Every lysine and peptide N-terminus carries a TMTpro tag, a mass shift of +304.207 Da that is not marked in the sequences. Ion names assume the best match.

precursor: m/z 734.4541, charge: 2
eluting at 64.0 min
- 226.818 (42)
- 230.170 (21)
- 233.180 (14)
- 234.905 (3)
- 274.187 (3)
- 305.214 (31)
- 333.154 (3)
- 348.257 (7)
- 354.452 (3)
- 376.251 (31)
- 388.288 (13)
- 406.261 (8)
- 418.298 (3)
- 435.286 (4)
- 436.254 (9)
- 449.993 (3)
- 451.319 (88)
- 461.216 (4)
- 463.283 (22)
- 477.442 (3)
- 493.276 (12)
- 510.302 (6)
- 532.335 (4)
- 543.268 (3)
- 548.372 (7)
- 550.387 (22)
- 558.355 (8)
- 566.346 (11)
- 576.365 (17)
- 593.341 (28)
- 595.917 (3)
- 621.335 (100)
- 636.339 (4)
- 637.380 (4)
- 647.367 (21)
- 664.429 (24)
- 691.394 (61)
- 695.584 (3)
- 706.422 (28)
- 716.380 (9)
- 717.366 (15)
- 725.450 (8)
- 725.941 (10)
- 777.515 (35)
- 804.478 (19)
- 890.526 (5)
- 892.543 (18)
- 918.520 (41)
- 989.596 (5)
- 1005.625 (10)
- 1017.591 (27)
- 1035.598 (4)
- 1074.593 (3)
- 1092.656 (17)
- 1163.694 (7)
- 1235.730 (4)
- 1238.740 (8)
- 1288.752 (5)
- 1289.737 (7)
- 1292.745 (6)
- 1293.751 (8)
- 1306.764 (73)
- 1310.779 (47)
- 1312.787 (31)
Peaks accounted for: 451.319: y1, 550.387: y2, 664.429: y3, 777.515: y4, 892.543: y5, 1005.625: y6, 1092.656: y7, 376.251: b1, 463.283: b2, 576.365: b3, 691.394: b4, 804.478: b5, 918.520: b6, 1017.591: b7, 558.355: b3-H2O, 348.257: a1, 435.286: a2, 548.372: a3, 890.526: a6, 989.596: a7, 725.450: prec-H2O(2+), 725.941: prec-NH3(2+), 305.214: cleaved tag
Rank 1: ASIDLNVK (0.99)
Chemical formula: C53[13C]14H116N12[15N]4O19
Bond coverage: 7 of 7
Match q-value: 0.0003
Protein: Similar to heat-shock protein htrA serine protease (htrA, Q6MHQ2)
Observed mass: 1466.894 Da
Order not fixed by the main ion series: none

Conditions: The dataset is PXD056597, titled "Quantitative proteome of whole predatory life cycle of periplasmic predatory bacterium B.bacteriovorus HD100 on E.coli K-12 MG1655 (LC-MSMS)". organism=Bdellovibrio bacteriovorus HD100. Sample conditions: strain: HD100 and K-12 MG1655; material: cell pellet; genotype: wild type; medium: Ca/HEPES buffer. The protein sample was treated with trypsin for digestion. Spectra from Orbitrap Fusion Lumos.